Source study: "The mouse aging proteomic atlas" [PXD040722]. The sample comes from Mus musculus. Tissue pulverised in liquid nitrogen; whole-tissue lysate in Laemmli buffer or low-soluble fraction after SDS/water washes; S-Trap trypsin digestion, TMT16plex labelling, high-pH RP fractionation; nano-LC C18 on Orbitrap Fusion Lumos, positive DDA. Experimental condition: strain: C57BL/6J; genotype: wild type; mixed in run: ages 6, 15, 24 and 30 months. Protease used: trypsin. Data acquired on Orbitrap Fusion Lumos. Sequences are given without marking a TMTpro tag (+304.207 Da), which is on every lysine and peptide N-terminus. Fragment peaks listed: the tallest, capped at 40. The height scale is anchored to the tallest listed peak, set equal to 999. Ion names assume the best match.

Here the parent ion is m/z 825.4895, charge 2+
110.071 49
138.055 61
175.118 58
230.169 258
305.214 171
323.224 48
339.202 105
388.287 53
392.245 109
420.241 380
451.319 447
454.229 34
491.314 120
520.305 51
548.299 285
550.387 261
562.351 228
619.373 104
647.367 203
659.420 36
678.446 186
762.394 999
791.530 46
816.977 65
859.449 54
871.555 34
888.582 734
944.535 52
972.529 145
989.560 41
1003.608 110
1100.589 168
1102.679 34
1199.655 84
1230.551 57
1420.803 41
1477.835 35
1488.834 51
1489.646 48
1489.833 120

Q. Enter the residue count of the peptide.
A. Residue count: 9.

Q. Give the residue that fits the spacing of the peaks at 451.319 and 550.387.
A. Measured gap 99.068 versus residue mass 99.068: a match to valine (V).

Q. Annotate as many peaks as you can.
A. 451.319 = y1; 550.387 = y2; 678.446 = y3; 791.530 = y4; 888.582 = y5; 1003.608 = y6; 1102.679 = y7; 420.241 = b1; 548.299 = b2; 647.367 = b3; 762.394 = b4; 859.449 = b5; 972.529 = b6; 1100.589 = b7; 1199.655 = b8; 871.555 = y5-NH3; 392.245 = a1; 520.305 = a2; 619.373 = a3; 944.535 = a6; 816.977 = prec-NH3 2+; 339.202 = PLQ internal; 454.229 = DPLQ internal; 305.214 = cleaved tag

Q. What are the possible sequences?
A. DQVDPLQVK
Confidence: confident, 99%

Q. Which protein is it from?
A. Microtubule-actin cross-linking factor 1, isoforms 6/7 (Macf1, Q69ZZ9), residues 1095 to 1103.

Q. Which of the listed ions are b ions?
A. b1, b2, b3, b4, b5, b6, b7 and b8.